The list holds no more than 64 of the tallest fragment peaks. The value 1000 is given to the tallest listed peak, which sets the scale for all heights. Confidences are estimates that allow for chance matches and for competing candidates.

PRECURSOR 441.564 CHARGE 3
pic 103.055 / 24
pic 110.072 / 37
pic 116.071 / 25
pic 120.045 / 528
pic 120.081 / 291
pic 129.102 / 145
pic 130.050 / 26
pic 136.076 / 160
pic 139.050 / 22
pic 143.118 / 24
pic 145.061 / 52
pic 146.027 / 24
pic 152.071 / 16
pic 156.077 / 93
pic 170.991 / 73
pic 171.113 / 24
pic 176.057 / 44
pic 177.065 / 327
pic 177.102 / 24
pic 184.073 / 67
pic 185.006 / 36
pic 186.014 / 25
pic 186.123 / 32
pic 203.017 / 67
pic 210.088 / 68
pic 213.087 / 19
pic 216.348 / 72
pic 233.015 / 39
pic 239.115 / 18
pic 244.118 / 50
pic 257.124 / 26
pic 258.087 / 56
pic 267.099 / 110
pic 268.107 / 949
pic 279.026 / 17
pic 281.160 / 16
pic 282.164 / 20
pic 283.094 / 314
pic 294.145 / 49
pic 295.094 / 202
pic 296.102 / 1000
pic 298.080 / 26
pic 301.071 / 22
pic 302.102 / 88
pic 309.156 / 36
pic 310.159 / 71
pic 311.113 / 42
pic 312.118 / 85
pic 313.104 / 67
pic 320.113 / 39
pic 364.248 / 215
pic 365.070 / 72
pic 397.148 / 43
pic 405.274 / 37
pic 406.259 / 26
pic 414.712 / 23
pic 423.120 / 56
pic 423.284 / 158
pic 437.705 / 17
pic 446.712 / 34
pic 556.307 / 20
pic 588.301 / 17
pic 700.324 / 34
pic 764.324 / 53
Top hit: FGIIKGTM(ox)TTTH
Match probability: 70%
Not ruled out: none found
Neutral mass: 1321.670 Da
Identified fragments: {"120.081": "immonium F", "156.077": "y1", "764.324": "y7", "110.072": "immonium H", "700.324": "y7-CH4SO", "446.712": "y8++", "257.124": "y2", "177.102": "a2", "414.712": "y8-CH4SO++", "239.115": "y2-H2O", "437.705": "y8-H2O++"}

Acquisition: Derived from Arabidopsis thaliana. Recorded for this sample: strain: Col-0; material: leaf (rosette); time: 6 weeks; extract: TCA/acetone extract, SCX peptide enrichment. The peptides come from proteins digested with trypsin. The spectra were recorded on Q Exactive HF-X.